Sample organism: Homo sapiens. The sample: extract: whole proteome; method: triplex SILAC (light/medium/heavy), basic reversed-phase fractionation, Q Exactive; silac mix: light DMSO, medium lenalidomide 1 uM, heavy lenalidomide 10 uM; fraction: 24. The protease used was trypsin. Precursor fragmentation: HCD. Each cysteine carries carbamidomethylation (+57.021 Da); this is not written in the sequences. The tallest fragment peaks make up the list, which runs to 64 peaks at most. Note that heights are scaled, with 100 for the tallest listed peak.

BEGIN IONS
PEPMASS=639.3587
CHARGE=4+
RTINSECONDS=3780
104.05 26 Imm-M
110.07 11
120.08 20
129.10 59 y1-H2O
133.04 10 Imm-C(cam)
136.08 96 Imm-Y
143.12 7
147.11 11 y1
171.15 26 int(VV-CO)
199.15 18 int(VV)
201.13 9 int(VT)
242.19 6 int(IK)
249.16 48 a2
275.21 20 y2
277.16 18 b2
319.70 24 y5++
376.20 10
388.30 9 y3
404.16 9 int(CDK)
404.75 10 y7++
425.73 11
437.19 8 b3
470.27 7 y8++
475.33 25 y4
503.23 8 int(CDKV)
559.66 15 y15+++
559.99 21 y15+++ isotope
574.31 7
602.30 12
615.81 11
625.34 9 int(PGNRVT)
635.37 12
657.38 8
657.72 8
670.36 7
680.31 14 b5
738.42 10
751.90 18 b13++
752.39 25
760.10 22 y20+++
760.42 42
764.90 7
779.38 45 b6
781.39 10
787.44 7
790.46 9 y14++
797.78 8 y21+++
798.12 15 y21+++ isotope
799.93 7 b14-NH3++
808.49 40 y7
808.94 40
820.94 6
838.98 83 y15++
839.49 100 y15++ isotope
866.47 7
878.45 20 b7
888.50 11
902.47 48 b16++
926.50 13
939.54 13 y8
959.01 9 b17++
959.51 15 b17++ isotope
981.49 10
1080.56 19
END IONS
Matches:
1. YLCDKVVPGNRVTIMGIYSIKK, 99%
PTMs: only the fixed ones | Chemical formula: C115H192N30O31S2 | Calculated mass: 2553.3811 Da | Precursor mass error: +9.6 ppm | Protein match: DNA replication licensing factor MCM5 (MCM5, P33992) | Protein positions: 252-273